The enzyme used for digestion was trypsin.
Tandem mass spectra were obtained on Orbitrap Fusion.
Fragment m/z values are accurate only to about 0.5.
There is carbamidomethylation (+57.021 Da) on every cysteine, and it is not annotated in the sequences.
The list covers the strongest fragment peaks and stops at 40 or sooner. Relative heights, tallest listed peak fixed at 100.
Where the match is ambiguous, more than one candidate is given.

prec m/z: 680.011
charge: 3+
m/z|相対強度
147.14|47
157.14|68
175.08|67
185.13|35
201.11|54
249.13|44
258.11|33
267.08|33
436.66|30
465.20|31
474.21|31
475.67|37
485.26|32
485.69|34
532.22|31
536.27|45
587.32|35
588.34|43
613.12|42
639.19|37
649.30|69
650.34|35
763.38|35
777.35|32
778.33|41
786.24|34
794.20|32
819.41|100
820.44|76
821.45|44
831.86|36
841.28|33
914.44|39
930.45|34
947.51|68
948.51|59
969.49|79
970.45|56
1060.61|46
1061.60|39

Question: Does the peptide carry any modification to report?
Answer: Yes, this peptide carries oxidation on M6.

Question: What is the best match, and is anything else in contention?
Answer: AIQHEM[Oxidation]DHLQGILFVDR (confidence 0.99)

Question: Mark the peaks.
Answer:
ion	m/z
y1	175.08
y4	536.27
y5	649.30
y7	819.41
y8	947.51
y8^2	474.21
y9	1060.61
b2	185.13
b7	841.28
b11^2	639.19
a2 or y1-H2O	157.14
y5 M+1	650.34
y9 M+1	1061.60

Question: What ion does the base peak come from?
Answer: m/z: 819.41 | Ion: y7 | Description: the last 7 residues (GILFVDR), charge 1+

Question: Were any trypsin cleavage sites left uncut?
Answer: None were missed.

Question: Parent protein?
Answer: Peptide deformylase (def, Q117U9), residues 146 to 162.